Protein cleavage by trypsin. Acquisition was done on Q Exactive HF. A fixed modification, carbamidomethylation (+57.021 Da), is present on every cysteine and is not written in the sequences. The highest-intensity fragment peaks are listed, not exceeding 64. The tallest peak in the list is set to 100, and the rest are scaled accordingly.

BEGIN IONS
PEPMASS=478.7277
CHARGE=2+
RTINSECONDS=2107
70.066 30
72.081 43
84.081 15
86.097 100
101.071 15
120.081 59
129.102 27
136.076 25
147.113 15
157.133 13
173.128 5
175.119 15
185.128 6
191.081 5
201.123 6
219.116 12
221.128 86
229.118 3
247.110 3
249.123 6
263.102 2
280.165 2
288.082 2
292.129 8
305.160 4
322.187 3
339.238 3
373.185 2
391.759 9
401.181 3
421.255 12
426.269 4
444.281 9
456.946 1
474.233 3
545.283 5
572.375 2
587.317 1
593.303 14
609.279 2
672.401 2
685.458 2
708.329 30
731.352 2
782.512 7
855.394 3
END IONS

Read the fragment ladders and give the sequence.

The neutral mass is 955.441 Da for the 2+ precursor at m/z 478.7277.

y series, C-terminal residue first, counted from water plus a proton (19.018):
y1 175.119: +156.101 = R
y2 322.187: +147.068 = F
y3 421.255: +99.068 = V
y5 593.303: +172.048 = a mass that would fit D + G
y6 708.329: +115.026 = D
y7 855.394: +147.065 = F
From the final y ion to the whole peptide (MH+): 101.05 = T

These singly charged ions give only part of the sequence: TFD[172.048]VFR.

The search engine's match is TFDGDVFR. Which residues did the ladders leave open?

GD accounts for the 172.048 gap (calc. 172.048).
Total: 955.440 Da calculated, 955.441 Da from the precursor.

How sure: 0.99
Fragment annotation:
immonium V	72.081
immonium F	120.081
y1	175.119
a2	221.128
b2	249.123
internal FD	263.102
internal DGD	288.082
y2-NH3	305.160
y2	322.187
y3	421.255
y5	593.303
y6	708.329
y7	855.394
Probably mixed in: M[+15.9949]VSGFIPLKPTVK/3 at m/z 478.28, with y1 147.113, b2 247.110, y4 444.281, y5 572.375, y6 685.458, y7 782.512